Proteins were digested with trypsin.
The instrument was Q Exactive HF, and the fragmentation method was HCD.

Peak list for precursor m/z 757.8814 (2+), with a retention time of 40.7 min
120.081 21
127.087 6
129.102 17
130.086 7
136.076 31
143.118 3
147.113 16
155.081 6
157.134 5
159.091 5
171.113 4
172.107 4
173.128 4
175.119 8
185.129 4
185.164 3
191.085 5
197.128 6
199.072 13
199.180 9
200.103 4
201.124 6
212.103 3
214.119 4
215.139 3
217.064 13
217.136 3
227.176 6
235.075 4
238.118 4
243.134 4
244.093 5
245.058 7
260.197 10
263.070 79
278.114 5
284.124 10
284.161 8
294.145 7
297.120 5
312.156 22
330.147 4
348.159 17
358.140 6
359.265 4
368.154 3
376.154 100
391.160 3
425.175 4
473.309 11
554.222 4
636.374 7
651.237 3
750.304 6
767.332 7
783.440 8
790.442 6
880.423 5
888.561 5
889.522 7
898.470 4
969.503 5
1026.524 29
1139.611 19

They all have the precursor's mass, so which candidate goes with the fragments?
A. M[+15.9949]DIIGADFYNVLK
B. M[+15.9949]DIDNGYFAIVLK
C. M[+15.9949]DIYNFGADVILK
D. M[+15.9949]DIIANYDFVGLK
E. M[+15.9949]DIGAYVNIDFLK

Answer: A, M[+15.9949]DIIGADFYNVLK.

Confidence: 99%
Peak annotations: b3 at 376.154 | b2 at 263.070 | immonium Y at 136.076 | y9 at 1026.524 | b3-CH4SO at 312.156 | immonium F at 120.081 | y10 at 1139.611 | a3 at 348.159 | y1-H2O at 129.102 | y1 at 147.113 | b2-CH4SO at 199.072 | y4 at 473.309 | y2 at 260.197 | internal II-CO at 199.180 | y6 at 783.440 | b2-H2O at 245.058 | y5 at 636.374 | y1-NH3 at 130.086 | internal II at 227.176 | b3-H2O at 358.140 | internal YN at 278.114 | internal GAD at 244.093 | y8 at 969.503 | y7 at 898.470 | internal NV at 214.119 | y3 at 359.265 | a2 at 235.075 | internal IG at 171.113 | internal GADF at 391.160 | internal IG-CO at 143.118